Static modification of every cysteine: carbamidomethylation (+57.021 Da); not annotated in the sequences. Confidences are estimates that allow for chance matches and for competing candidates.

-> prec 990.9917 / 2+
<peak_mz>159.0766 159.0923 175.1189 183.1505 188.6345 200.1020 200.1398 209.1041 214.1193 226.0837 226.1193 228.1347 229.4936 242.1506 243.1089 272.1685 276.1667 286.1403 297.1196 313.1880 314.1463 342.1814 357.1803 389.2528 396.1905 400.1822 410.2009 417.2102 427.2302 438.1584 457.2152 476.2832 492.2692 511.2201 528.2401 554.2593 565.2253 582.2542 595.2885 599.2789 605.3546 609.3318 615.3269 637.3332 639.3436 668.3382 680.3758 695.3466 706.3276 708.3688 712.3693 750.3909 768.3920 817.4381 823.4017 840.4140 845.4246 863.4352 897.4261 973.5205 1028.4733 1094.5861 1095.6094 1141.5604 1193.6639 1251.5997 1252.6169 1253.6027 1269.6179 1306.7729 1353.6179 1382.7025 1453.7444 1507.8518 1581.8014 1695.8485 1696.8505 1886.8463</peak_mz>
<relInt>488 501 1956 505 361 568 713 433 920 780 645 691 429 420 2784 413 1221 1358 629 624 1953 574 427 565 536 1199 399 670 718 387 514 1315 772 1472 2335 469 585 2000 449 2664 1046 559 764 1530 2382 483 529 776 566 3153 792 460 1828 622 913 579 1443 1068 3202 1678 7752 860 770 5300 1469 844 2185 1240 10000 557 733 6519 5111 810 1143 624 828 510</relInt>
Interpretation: ADVNQAIQIMEEYSITR (0.99)
Mods: none | Molecular formula: C84H137N23O30S | Precursor error: +3.3 ppm | Matched intensity: 68% | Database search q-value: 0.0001 | Measured neutral mass: 1979.969 Da | Residues whose order the peaks leave open: A1-V3
Peak assignments: 159.08 a2, 175.12 y1, 200.10 int. QA, 214.12 int. VN, 242.15 int. IQ, 243.11 int. NQ, 276.17 y2, 286.14 b3, 313.19 int. QAI, 314.15 int. NQA, 389.25 y3, 400.18 b4, 427.23 int. NQAI, 476.28 y4, 511.22 b5-NH3, 528.24 b5, 582.25 b6-NH3, 599.28 b6, 639.34 y5, 695.35 b7-NH3, 712.37 b7, 750.39 y6-H2O, 768.39 y6, 823.40 b8-NH3, 840.41 b8, 897.43 y7, 1028.47 y8, 1141.56 y9, 1251.60 y10-H2O, 1269.62 y10, 1382.70 y11, 1453.74 y12, 1581.80 y13, 1695.85 y14, 1696.85 y14 isotope

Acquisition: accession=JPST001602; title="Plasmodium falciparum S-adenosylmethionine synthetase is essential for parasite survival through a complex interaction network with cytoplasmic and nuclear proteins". Conditions of this sample: organism: Plasmodium falciparum; strain: NF54; extract: streptavidin pull-down of biotinylated proteins; method: nanoLC-MS/MS Orbitrap Exploris 480 DDA positive mode. Protease: trypsin. Spectra were acquired by HCD fragmentation.